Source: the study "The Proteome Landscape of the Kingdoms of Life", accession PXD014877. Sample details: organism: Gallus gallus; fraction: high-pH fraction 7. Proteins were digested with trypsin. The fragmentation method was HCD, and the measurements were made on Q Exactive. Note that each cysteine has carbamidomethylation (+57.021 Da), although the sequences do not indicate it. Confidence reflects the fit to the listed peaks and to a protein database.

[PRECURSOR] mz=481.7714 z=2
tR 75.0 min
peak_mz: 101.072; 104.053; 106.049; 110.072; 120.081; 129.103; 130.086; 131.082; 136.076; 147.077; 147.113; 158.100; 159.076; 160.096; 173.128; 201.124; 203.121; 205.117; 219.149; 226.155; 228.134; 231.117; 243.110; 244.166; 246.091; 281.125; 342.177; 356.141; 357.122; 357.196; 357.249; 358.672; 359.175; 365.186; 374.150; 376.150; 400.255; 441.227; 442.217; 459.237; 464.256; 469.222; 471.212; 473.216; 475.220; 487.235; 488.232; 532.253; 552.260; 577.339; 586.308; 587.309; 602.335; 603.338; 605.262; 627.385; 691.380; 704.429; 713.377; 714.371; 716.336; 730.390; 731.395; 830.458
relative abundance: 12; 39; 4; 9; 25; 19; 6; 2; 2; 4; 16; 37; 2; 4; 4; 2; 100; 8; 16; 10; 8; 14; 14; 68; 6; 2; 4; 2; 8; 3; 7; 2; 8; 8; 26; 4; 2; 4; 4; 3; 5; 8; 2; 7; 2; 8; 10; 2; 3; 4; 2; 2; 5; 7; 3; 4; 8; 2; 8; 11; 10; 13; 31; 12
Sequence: ASLNLVAM(+15.99)K
How sure: very high, 99%
Formula: C41H75N11O13S | Source protein: Fatty acid synthase (FASN, P12276) | Residues: 1389-1397 | Taxon: Gallus gallus | Observed mass: 961.528 Da
Annotated peaks: 147.113 (y1) | 365.186 (y3) | 464.256 (y4) | 577.339 (y5) | 691.380 (y6) | 159.076 (b2) | 129.103 (y1-H2O) | 130.086 (y1-NH3) | 400.255 (y4-CH4SO) | 627.385 (y6-CH4SO) | 131.082 (a2) | 244.166 (a3) | 104.053 (immonium M)
Probably co-isolated: MVQNMIPK/2 at m/z 480.75, with 231.117 (b2) | 357.249 (y3) | 359.175 (b3) | 473.216 (b4) | 602.335 (y5) | 730.390 (y6)